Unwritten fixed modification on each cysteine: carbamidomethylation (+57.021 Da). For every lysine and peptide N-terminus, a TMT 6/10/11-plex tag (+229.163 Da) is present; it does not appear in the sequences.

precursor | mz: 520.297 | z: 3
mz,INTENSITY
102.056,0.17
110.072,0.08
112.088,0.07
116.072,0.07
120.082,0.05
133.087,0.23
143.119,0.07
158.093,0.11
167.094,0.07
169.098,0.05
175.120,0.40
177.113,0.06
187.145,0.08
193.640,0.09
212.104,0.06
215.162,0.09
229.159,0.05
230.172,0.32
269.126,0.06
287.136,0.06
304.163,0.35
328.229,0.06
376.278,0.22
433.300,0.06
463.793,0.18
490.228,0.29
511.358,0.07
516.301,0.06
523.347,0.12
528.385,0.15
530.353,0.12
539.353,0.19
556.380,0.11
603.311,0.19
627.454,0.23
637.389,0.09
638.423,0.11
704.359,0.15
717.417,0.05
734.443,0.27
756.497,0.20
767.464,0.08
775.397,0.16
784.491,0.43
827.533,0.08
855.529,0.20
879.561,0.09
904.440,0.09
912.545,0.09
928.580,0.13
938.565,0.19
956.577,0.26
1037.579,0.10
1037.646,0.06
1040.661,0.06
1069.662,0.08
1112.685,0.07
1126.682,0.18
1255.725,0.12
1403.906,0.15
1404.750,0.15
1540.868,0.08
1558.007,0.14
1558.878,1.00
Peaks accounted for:
* 175.120 = y1 +R
* 304.163 = y2 +E
* 490.228 = y4 +GE
* 603.311 = y5 +L
* 704.359 = y6 +T
* 775.397 = y7 +A
* 904.440 = y8 +E
* 193.640 = b1^2 +R
* 229.159 = b2^2 +A
* 556.380 = b3 +V
* 328.229 = b4^2 +V
* 784.491 = b5 +E
* 855.529 = b6 +A
* 956.577 = b7 +T
* 1069.662 = b8 +L
* 1126.682 = b9 +G
* 1255.725 = b10 +E
* 158.093 = y1-17
* 287.136 = y2-17
* 539.353 = b3-17
* 638.423 = b4-17
* 767.464 = b5-17
* 938.565 = b7-18
* 528.385 = a3
* 756.497 = a5
* 827.533 = a6
* 928.580 = a7
* 1558.878 = precursor
* 102.056 = immonium E
* 112.088 = immonium R-17
* 230.172 = whole tag
Proposed peptide: RAVVEATLGEER
Certainty: 0.99
Mods: only the fixed ones; Formula: C63[13C]4H116N19[15N]O22; Protein: 30S ribosomal protein S1 (rpsA, Q0KDH6); Position in protein: 176-187

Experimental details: Source species: Cupriavidus necator H16. Conditions of this sample: strain: H16; material: cells. Digestion protease: trypsin. Analysis was carried out on Q Exactive. Fragments with a clear isotope pattern were recalculated as singly charged ions.